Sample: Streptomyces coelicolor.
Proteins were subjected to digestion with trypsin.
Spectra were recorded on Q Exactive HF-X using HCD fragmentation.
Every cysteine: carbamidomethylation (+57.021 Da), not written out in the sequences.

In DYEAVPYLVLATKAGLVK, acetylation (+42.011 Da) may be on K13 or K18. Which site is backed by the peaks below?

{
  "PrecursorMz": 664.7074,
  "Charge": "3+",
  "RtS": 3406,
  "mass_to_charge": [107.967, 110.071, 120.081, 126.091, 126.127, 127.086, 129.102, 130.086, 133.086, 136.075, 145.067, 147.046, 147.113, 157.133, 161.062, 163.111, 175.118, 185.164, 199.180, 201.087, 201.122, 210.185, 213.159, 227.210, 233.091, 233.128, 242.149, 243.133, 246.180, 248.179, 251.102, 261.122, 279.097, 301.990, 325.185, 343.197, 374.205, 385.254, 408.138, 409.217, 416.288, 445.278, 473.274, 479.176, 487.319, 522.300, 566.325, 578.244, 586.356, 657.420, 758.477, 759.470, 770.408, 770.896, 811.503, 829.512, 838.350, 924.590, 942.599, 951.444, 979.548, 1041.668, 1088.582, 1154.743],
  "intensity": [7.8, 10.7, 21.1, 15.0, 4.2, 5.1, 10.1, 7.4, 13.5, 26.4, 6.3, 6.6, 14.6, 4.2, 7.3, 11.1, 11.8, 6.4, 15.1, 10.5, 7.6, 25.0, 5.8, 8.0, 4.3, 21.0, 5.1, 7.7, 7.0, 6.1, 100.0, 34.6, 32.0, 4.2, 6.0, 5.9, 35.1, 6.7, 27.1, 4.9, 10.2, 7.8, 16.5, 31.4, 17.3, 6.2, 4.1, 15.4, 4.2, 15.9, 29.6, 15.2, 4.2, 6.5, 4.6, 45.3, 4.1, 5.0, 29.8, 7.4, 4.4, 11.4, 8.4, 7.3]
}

The site that agrees with y1 at 147.113, y4 at 416.288 and y5 at 487.319 is K13 and not K18. DYEAVPYLVLATK[Acetyl]AGLVK, with K13 as the site.

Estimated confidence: very strong, 99%
Assigned peaks: 126.091 -> immonium K(ac)-NH3, 129.102 -> y1-H2O, 130.086 -> y1-NH3, 136.075 -> immonium Y, 147.113 -> y1, 185.164 -> internal-LV-CO, 201.087 -> internal-EA, 213.159 -> internal-LV, 233.128 -> internal-PY-CO, 242.149 -> internal-K[Acetyl]A, 246.180 -> y2, 251.102 -> a2, 261.122 -> internal-PY, 279.097 -> b2, 325.185 -> internal-ATK[Acetyl]-H2O, 343.197 -> internal-ATK[Acetyl], 374.205 -> internal-PYL, 408.138 -> b3, 416.288 -> y4, 473.274 -> internal-VPYL, 479.176 -> b4, 487.319 -> y5, 578.244 -> b5, 586.356 -> internal-PYLVL, 657.420 -> y6, 758.477 -> y7, 811.503 -> y8-H2O, 829.512 -> y8, 838.350 -> b7, 924.590 -> y9-H2O, 942.599 -> y9, 951.444 -> b8, 1041.668 -> y10, 1154.743 -> y11